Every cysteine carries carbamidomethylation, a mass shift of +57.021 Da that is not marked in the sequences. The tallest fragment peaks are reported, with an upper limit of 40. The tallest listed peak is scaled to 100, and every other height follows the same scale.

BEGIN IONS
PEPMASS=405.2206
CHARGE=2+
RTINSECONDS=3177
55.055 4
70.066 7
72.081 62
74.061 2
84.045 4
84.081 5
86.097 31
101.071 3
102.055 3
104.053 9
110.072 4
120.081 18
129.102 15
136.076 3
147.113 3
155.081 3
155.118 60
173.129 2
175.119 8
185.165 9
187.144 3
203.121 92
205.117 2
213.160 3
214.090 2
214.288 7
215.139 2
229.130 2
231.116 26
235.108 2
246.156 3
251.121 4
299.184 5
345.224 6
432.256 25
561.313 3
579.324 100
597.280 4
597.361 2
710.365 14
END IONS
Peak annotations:
y1 175.119
y5 579.324
y6 710.365
b2 231.116
y5-H2O 561.313
a2 203.121
FS internal 235.108
immonium V 72.081
immonium M 104.053
immonium F 120.081
Proposed sequence: VMVAFSR, 0.75

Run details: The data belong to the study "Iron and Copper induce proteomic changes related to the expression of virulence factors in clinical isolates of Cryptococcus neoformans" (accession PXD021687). In terms of species, the sample is from Cryptococcus neoformans VNI. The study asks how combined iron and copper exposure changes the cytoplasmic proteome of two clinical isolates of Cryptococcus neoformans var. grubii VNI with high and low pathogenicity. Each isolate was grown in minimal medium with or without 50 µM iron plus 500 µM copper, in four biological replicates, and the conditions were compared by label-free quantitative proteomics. Sample conditions: strain: clinical isolate 2807 (VNI); material: cytoplasmic protein extract of yeast cells; medium: minimal medium. Digestion enzyme: trypsin. Note that the instrument was Q Exactive HF.